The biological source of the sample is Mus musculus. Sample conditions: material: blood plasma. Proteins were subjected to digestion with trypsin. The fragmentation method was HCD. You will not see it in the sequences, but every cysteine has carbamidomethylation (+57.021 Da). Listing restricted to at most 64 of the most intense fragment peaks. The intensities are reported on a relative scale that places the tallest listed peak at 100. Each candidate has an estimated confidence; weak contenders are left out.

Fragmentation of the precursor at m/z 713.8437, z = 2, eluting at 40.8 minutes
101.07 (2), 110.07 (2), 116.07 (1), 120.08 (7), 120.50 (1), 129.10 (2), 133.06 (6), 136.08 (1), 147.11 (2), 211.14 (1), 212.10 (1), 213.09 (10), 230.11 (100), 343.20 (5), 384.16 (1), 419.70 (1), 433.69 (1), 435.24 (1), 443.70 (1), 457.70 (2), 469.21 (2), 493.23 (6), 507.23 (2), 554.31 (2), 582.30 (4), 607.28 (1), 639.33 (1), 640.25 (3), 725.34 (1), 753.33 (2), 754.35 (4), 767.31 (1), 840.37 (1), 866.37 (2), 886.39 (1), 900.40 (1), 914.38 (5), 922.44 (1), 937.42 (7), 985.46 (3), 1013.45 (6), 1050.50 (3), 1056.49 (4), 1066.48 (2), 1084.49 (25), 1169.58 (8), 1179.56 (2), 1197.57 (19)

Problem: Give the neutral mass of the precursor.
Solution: Neutral mass: 1425.673 Da; formula: (m/z − 1.00728) × 2.

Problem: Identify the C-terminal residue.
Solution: Asparagine, N.

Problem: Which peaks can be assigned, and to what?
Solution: y1 +N 133.06, y2 +P 230.11, y3 +L 343.20, b5 582.30, b6 +G 639.33, b7 +D 754.35, b8 +C 914.38, b8^2 457.70, b9 +V 1013.45, b9^2 507.23, b10 +A 1084.49, b11 +L 1197.57, y2-18 212.10, y2-17 213.09, b10-18 1066.48, b11-18 1179.56, a5 554.31, a8 886.39, a9 985.46, a10 1056.49, a11 1169.58, LP internal 211.14, PSLH internal 435.24, PSLHGD internal 607.28, imm(H) 110.07, imm(F) 120.08

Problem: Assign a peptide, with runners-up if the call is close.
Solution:
#1 FPSLHGDCVALPN - firm

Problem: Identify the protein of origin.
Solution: Kininogen-1 (Kng1, O08677), residues 210 to 222.